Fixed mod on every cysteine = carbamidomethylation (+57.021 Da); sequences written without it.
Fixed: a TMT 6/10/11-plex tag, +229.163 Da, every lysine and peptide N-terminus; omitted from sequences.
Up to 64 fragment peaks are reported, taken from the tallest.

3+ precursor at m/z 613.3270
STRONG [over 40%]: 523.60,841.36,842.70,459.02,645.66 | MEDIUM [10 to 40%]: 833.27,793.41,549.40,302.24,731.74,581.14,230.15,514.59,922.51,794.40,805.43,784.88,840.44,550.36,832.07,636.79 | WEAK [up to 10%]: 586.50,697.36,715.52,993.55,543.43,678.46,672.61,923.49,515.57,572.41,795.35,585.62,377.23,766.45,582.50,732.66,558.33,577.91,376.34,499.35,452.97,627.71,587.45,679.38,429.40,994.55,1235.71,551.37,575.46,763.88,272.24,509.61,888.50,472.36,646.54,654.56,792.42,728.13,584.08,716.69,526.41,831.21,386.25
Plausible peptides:
#1 FGDEDEALEAKR: 0.99
Modified residues: only the fixed ones
Bonds covered: 7 of 11
From protein: Histidine kinase/HSP90-like ATPase domain-containing protein (PECAL_1P33710, A0A8J2SFG5)
Position in protein: 577-588
Organism: Pelagomonas calceolata
Measured neutral mass: 1836.959 Da
Order taken from the database: G2-D3, L8-E9, A10-R12
Annotated peaks:
y_3(2+)	302.24
y_6(2+)	459.02
y_7(2+)	523.60
y_8(2+)	581.14
y_9(2+)	645.66
y_11(2+)	731.74
b_1	377.23
b_3	549.40
b_4	678.46
b_5	793.41
b_6	922.51
b_7	993.55
b_9	1235.71
y_3-NH3	586.50
y_4-NH3	715.52
y_7-H2O(2+) or y_2-H2O	514.59
y_9-H2O(2+) or y_9-NH3(2+)	636.79
b_3 M+1	550.36
y_3-NH3 M+1	587.45
b_4 M+1	679.38
y_4-NH3 M+1	716.69
b_5 M+1	794.40
b_6 M+1	923.49
b_7 M+1	994.55

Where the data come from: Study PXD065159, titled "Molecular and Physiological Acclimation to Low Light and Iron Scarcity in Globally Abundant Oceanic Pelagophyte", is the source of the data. Organism of origin: Pelagomonas calceolata. Recorded for this sample: strain: CCMP1756; material: cells; medium: Aquil synthetic seawater; mixed conditions: iron replete, deplete and resupply at high and low light, day and night, plus pooled reference; fraction: 10. Proteins were proteolysed with trypsin. The measurements used LTQ Orbitrap Velos as the mass spectrometer and CID for fragmentation. Fragment m/z values are accurate only to about 0.5.